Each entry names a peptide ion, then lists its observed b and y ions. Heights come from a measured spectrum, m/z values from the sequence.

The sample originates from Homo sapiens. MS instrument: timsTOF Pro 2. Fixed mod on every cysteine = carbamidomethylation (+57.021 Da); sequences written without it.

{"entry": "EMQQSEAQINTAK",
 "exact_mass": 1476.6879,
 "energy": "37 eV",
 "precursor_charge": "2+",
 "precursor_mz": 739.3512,
 "mz": [218.150,261.090,319.198,389.149,433.241,517.208,546.325,604.240,674.383,733.282,745.420,804.319,874.463,932.378,961.495,1045.462,1089.553,1217.612],
 "ab": [32,28,71,17,27,34,100,27,26,32,20,23,24,21,46,27,12,39],
 "ion": ["y2","b2","y3","b3","y4","b4","y5","b5","y6","b6","y7","b7","y8","b8","y9","b9","y10","y11"]}

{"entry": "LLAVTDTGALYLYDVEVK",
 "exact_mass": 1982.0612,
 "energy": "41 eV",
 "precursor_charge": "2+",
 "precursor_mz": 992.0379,
 "mz": [298.213,397.281,498.329,613.356,714.403,752.383,842.462,955.546,1586.795],
 "ab": [38,100,60,20,50,55,43,45,9],
 "ion": ["b3","b4","b5","b6","b7","y6","b9","b10","y14"]}

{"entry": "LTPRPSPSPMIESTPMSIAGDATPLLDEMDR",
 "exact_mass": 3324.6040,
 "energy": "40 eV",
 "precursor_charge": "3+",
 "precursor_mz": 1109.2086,
 "mz": [283.176,545.266,653.845,665.256,747.885,778.340,836.462,861.931,891.424,916.432,933.515,961.989,988.477,997.508,1089.525,1119.051,1160.562,1169.574,1275.589,1332.610,1393.714,1403.647,1453.220],
 "ab": [94,100,86,58,46,33,64,68,51,90,87,84,75,25,52,44,64,59,60,23,46,34,35],
 "ion": ["b5^2+","y9^2+","b12^2+","y5","b14^2+","y6","b8","b16^2+","y7","y17^2+","b9","b18^2+","y8","b19^2+","y9","b22^2+","y10","b23^2+","y11","y12","b13","y13","b28^2+"]}

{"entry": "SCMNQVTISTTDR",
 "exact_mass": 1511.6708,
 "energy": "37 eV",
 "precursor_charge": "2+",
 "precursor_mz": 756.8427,
 "mz": [248.070,379.110,492.241,493.153,579.273,621.212,692.357,720.280,793.405,892.473,1020.532,1021.444,1134.575,1265.615],
 "ab": [51,48,21,44,53,68,100,44,62,58,31,40,28,16],
 "ion": ["b2","b3","y4","b4","y5","b5","y6","b6","y7","y8","y9","b9","y10","y11"]}

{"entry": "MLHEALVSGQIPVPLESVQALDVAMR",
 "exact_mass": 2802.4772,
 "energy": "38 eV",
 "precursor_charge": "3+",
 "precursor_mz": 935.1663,
 "mz": [377.197,382.191,441.231,476.265,533.771,590.313,591.292,638.840,666.353,688.374,695.354,704.376,714.879,736.900,775.413,794.423,812.940,869.482,881.455,901.479,903.472,938.476,1002.540,1015.043,1050.562,1066.535,1089.572,1107.104,1179.619,1214.151,1218.615,1331.699,1375.740,1428.752,1624.873],
 "ab": [21,47,43,53,99,100,49,49,14,53,6,59,42,37,35,6,65,30,14,22,33,15,11,52,10,35,6,37,23,21,13,5,24,22,18],
 "ion": ["y3","b3","b8^2+","y4","b10^2+","b11^2+","y5","b12^2+","y12^2+","b13^2+","b6","y6","y13^2+","b14^2+","y7","b7","y15^2+","y16^2+","b8","b17^2+","y8","b9","y9","b19^2+","b20^2+","b10","y10","b21^2+","b11","b23^2+","y11","y12","b13","y13","y15"]}

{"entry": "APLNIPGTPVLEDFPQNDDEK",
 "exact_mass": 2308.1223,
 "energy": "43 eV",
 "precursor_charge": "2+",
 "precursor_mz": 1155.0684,
 "mz": [506.209,509.308,606.361,764.430,845.364,960.551,992.432,1107.459,1236.501,1317.705],
 "ab": [95,100,21,81,95,36,65,54,19,62],
 "ion": ["y4","b5","b6","b8","y7","b10","y8","y9","y10","b13"]}

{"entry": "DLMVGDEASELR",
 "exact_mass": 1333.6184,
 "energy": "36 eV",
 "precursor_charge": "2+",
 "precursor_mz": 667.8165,
 "mz": [229.118,288.203,360.159,417.246,459.227,504.278,516.249,575.315,631.276,704.357,819.384,876.406,975.474,1106.515,1160.514],
 "ab": [14,20,32,10,8,10,6,29,6,30,15,100,42,14,2],
 "ion": ["b2","y2","b3","y3","b4","y4","b5","y5","b6","y6","y7","y8","y9","y10","b11"]}